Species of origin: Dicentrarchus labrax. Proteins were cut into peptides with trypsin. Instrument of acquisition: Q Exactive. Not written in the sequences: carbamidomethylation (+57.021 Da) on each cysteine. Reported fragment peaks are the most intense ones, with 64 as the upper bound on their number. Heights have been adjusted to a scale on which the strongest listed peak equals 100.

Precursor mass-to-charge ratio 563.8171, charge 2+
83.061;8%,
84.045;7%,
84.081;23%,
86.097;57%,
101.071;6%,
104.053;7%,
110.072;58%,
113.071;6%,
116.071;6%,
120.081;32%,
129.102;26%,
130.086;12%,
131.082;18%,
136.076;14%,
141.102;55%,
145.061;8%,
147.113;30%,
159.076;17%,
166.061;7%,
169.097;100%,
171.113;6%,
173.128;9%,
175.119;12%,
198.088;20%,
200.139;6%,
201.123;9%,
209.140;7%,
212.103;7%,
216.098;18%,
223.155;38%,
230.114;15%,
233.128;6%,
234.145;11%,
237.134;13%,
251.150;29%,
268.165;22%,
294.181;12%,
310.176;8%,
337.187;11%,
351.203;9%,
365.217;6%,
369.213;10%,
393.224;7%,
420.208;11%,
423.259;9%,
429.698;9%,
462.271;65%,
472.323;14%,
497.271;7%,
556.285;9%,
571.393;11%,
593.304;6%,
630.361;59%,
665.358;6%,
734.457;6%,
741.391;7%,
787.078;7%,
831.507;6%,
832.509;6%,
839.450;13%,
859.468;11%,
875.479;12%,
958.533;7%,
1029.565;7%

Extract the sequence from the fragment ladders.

Neutral precursor mass: 1125.620 Da, from m/z 563.8171 at charge 2+.

y ions read from the C-terminal end; the starting point is water plus a proton (19.018):
y1 147.113: +128.095 = K
y2 294.181: +147.068 = F
y3 365.217: +71.036 = A
y4 462.271: +97.054 = P
y6 630.361: +168.090 = possibly A + P (order not shown)
y8 859.468: +229.107 = possibly Q + T (order not shown)
y9 958.533: +99.065 = V
y10 1029.565: +71.032 = A
The last y ion falls 97.06 short of MH+, which corresponds to P

b ladder from the N-terminus, baseline proton = 1.007:
b2 169.097: +168.090 = possibly A + P (order not shown)
b3 268.165: +99.068 = V
b4 369.213: +101.048 = T
b5 497.271: +128.058 = Q
b7 665.358: +168.087 = possibly A + P (order not shown)

From these steps alone: PAVTQ{168.087}PAFK.

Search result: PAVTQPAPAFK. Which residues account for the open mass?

The gap of 168.087 is PA, calculated 168.090.
The whole peptide comes to 1125.618 Da, against 1125.620 measured.

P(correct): 99%
Ions assigned: 84.045 (Imm-Q-17), 84.081 (Imm-K-17), 101.071 (Imm-Q), 120.081 (Imm-F), 129.102 (y1-18), 130.086 (y1-17), 141.102 (a2), 147.113 (y1), 169.097 (b2), 171.113 (int AV), 173.128 (int VT-28), 201.123 (int VT), 212.103 (int TQ-18), 230.114 (int TQ), 268.165 (b3), 294.181 (y2), 337.187 (int PAPA), 351.203 (b4-18), 365.217 (y3), 369.213 (b4), 462.271 (y4), 497.271 (b5), 630.361 (y6), 665.358 (b7), 741.391 (y7-17), 859.468 (y8), 958.533 (y9), 1029.565 (y10)